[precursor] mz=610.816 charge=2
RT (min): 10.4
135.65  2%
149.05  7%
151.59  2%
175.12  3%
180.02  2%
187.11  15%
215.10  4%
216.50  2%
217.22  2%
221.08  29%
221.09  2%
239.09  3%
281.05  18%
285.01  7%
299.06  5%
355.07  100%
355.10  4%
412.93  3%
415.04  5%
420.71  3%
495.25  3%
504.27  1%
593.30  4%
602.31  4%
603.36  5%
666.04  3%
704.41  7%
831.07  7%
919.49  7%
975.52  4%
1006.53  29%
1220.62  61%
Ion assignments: 175.12 [y1] | 603.36 [y5] | 704.41 [y6] | 919.49 [y8] | 1006.53 [y9] | 215.10 [b2] | 495.25 [y9-NH3++] | 187.11 [a2] | 602.31 [precursor-NH3++] | 1220.62 [precursor]
Call: DVSNTTTAQKR
Confidence: 99%
PTMs: none
Elemental formula: C48H85N17O20
Protein match: Protein PML (PML, P29590)
Species: Homo sapiens
Neutral mass: 1219.617 Da
Order not shown by the fragments: D1-V2, N4-T5, T7-K10

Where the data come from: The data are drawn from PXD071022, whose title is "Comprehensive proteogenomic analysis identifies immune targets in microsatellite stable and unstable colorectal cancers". The sample was obtained from Homo sapiens. Recorded for this sample: material: primary tumor tissue (colon); clinical group: colorectal adenocarcinoma; extract: HLA class I peptides (W6/32 immunoprecipitation). No protease was added before measurement. Measured on Orbitrap Ascend.